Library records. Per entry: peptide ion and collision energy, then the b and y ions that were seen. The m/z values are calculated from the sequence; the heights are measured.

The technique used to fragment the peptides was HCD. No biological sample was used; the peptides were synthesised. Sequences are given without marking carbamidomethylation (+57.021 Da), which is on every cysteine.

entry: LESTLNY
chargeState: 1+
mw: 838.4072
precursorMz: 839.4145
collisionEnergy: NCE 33
mz: [182.081, 243.134, 296.124, 330.166, 409.208, 431.214, 544.298, 658.341]
int: [7, 100, 42, 35, 6, 25, 8, 5]
ion: ["y1", "b2", "y2", "b3", "y3", "b4", "b5", "b6"]

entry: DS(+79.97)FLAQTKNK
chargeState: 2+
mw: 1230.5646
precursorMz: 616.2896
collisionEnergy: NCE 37
mz: [147.113, 261.156, 283.033, 345.201, 389.251, 401.743, 430.101, 475.277, 490.298, 618.357, 689.394, 802.478, 949.547]
int: [13, 44, 7, 4, 23, 3, 4, 1, 38, 21, 100, 50, 2]
ion: ["y1", "y2", "b2", "y6²⁺", "y3", "y7²⁺", "b3", "y8²⁺", "y4", "y5", "y6", "y7", "y8"]

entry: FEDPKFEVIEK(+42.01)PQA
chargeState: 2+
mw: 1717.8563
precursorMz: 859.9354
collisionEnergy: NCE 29
mz: [218.114, 277.118, 315.166, 392.145, 485.272, 617.293, 702.856, 764.361, 893.404, 992.472, 1105.556, 1234.599, 1404.705]
int: [7, 2, 100, 3, 9, 2, 1, 2, 4, 7, 7, 6, 17]
ion: ["y2", "b2", "y3", "b3", "y4", "b5", "b11²⁺", "b6", "b7", "b8", "b9", "b10", "b11"]

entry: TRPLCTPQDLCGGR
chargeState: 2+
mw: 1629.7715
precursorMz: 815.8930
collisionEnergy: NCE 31
mz: [175.119, 258.156, 562.277, 687.319, 902.415, 1069.510, 1373.630]
int: [14, 29, 100, 29, 29, 71, 57]
ion: ["y1", "b2", "y5", "y12²⁺", "y8", "b9", "y12"]

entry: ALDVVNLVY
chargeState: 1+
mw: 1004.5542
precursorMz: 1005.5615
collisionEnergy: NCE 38
mz: [182.081, 185.128, 281.150, 300.155, 399.224, 498.292, 612.335, 725.419]
int: [1, 21, 2, 100, 30, 6, 4, 5]
ion: ["y1", "b2", "y2", "b3", "b4", "b5", "b6", "b7"]

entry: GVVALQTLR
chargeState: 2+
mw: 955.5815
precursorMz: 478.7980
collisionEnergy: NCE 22
mz: [157.097, 175.119, 256.166, 288.203, 315.700, 327.203, 351.219, 389.251, 400.753, 440.287, 450.287, 517.309, 568.345, 630.393, 669.393, 701.430, 782.477, 800.499]
int: [37, 7, 54, 6, 11, 32, 4, 19, 88, 15, 1, 52, 3, 68, 2, 100, 1, 45]
ion: ["b2", "y1", "b3", "y2", "y5²⁺", "b4", "y6²⁺", "y3", "y7²⁺", "b5", "y8²⁺", "y4", "b6", "y5", "b7", "y6", "b8", "y7"]

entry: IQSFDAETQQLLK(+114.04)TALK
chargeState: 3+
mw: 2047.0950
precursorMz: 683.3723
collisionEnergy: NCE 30
mz: [147.113, 242.150, 260.197, 329.182, 331.234, 394.255, 432.282, 629.380, 674.420, 729.420, 786.933, 787.504, 860.467, 894.960, 900.588, 903.983, 968.013, 1028.646, 1156.705, 1257.753, 1386.795]
int: [37, 100, 32, 14, 16, 7, 42, 10, 53, 15, 13, 59, 16, 11, 48, 58, 8, 33, 19, 17, 8]
ion: ["y1", "b2", "y2", "b3", "y3", "y6²⁺", "y4", "y10²⁺", "y5", "y12²⁺", "y13²⁺", "y6", "y14²⁺", "b15²⁺", "y7", "y15²⁺", "y16²⁺", "y8", "y9", "y10", "y11"]

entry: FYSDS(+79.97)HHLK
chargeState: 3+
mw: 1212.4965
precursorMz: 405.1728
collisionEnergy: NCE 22
mz: [147.113, 260.197, 267.661, 311.139, 351.160, 397.256, 408.674, 452.190, 533.721, 534.315, 816.340]
int: [14, 8, 3, 15, 7, 7, 3, 100, 85, 5, 2]
ion: ["y1", "y2", "y4²⁺", "b2", "y5²⁺", "y3", "y6²⁺", "y7²⁺", "y8²⁺", "y4", "y6"]

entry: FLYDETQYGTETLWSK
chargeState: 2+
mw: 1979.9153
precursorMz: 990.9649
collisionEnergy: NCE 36
mz: [147.113, 234.145, 261.160, 420.224, 424.223, 533.308, 539.250, 634.356, 763.398, 769.340, 864.446, 921.468, 1084.531, 1212.589, 1313.637]
int: [17, 79, 100, 96, 5, 34, 5, 37, 15, 4, 14, 67, 42, 8, 13]
ion: ["y1", "y2", "b2", "y3", "b3", "y4", "b4", "y5", "y6", "b6", "y7", "y8", "y9", "y10", "y11"]

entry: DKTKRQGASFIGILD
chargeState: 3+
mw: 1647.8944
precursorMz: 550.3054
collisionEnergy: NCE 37
mz: [134.045, 244.129, 247.129, 345.177, 443.249, 473.272, 486.765, 560.299, 616.841, 645.352, 701.894, 758.436, 764.419, 814.453, 885.490, 972.522, 1119.591, 1289.696]
int: [26, 7, 48, 3, 3, 1, 6, 31, 15, 100, 26, 1, 2, 2, 2, 2, 4, 11]
ion: ["y1", "b2", "y2", "b3", "b8²⁺", "b4", "b9²⁺", "b10²⁺", "b11²⁺", "b12²⁺", "b13²⁺", "b14²⁺", "y7", "b7", "b8", "b9", "b10", "b12"]

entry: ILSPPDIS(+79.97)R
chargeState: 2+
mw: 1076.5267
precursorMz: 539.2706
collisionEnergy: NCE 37
mz: [175.119, 227.175, 314.207, 667.281, 764.334, 851.366]
int: [66, 100, 20, 26, 14, 15]
ion: ["y1", "b2", "b3", "y5", "y6", "y7"]

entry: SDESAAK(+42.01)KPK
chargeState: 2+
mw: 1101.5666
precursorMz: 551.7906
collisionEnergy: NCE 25
mz: [147.113, 203.066, 244.166, 332.109, 342.724, 372.261, 386.240, 419.141, 450.761, 490.178, 508.275, 542.366, 561.215, 613.403, 684.440, 731.321, 771.472, 859.416, 900.515]
int: [7, 46, 41, 37, 1, 23, 21, 15, 100, 11, 21, 27, 11, 66, 50, 14, 68, 5, 22]
ion: ["y1", "b2", "y2", "b3", "y6²⁺", "y3", "y7²⁺", "b4", "y8²⁺", "b5", "y9²⁺", "y4", "b6", "y5", "y6", "b7", "y7", "b8", "y8"]

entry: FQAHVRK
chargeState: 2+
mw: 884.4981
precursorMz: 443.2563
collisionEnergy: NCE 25
mz: [147.113, 276.134, 303.214, 305.693, 347.171, 369.722, 370.204, 402.282, 484.230, 539.341, 583.299, 610.378, 738.437]
int: [17, 47, 8, 12, 11, 15, 9, 13, 3, 27, 2, 100, 8]
ion: ["y1", "b2", "y2", "y5²⁺", "b3", "y6²⁺", "b6²⁺", "y3", "b4", "y4", "b5", "y5", "y6"]